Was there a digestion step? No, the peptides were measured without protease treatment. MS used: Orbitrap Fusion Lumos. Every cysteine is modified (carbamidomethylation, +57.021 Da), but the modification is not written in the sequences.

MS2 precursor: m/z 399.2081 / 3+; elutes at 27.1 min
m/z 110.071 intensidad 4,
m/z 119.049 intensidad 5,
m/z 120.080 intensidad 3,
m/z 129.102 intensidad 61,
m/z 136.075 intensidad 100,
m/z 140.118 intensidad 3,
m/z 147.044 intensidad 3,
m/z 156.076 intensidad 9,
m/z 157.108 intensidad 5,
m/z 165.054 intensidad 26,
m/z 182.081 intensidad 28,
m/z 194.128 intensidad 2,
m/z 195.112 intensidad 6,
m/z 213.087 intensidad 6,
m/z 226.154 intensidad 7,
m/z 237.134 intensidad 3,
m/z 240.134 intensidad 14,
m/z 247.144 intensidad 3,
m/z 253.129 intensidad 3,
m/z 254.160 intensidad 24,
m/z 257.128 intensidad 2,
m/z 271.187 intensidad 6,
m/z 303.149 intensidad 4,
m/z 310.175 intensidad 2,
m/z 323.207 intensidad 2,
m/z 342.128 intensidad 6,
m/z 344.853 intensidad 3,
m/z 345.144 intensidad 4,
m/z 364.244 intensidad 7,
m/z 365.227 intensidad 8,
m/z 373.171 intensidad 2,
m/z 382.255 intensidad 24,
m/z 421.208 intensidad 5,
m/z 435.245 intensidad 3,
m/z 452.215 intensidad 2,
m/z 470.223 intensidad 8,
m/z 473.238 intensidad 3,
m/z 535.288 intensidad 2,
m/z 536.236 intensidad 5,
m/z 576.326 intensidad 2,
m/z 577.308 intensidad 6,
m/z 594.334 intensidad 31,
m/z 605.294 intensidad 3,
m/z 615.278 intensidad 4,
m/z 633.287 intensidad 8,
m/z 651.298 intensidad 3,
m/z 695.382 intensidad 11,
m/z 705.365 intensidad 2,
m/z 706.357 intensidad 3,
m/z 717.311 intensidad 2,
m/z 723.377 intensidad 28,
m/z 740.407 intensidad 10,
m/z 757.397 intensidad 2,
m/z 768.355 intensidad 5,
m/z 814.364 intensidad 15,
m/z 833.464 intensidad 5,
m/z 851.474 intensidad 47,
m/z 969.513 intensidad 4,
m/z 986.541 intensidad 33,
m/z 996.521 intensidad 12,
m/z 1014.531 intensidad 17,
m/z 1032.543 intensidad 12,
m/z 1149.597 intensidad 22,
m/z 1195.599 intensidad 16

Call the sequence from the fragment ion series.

Neutral precursor mass: 1194.602 Da, from m/z 399.2081 at charge 3+.

y ions read from the C-terminal end; the starting point is water plus a proton (19.018):
y1 182.081: +163.063 = Y
y2 345.144: +163.063 = Y
y3 473.238: +128.094 = K
y5 717.311: +244.073 = a gap that fits D + E, or M(+15.99) + P (order open)
y6 814.364: +97.053 = P
What is left from the last y ion to MH+: 381.25 = a gap that this step does not resolve

The b-ion series, read from the N-terminus, with a start of 1.007 (one proton):
b2 254.160: +253.153 = a gap that fits P + R (order open)
b3 382.255: +128.095 = K
b5 594.334: +212.079 = a gap that fits D + P (order open)
b6 723.377: +129.043 = E
b7 851.474: +128.097 = K
b8 1014.531: +163.057 = Y
(MH+ - H2O) less the final b ion: 163.07 = Y

Joining the ladders at b 594.334 and y 717.311: 115.03 = D

These singly charged ions give only part of the sequence: [gap 253.153]KPDEKYY.

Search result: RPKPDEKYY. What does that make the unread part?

253.153: RP, 253.154 by calculation
Its calculated mass is 1194.603 Da, and the precursor gives 1194.602.

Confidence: 0.99
Interpreted peaks:
mz,ion
136.075,imm Y
182.081,y1
213.087,internal-PD
226.154,internal-PK
237.134,b2-NH3
254.160,b2
323.207,internal-PKP
342.128,internal-PDE
345.144,y2
364.244,b3-H2O
365.227,b3-NH3
373.171,internal-DEK
382.255,b3
421.208,internal-EKY
470.223,internal-KPDE
473.238,y3
536.236,internal-DEKY
576.326,b5-H2O
577.308,b5-NH3
594.334,b5
633.287,internal-PDEKY
695.382,a6
705.365,b6-H2O
706.357,b6-NH3
717.311,y5
723.377,b6
814.364,y6
833.464,b7-H2O
851.474,b7
986.541,a8
996.521,b8-H2O
1014.531,b8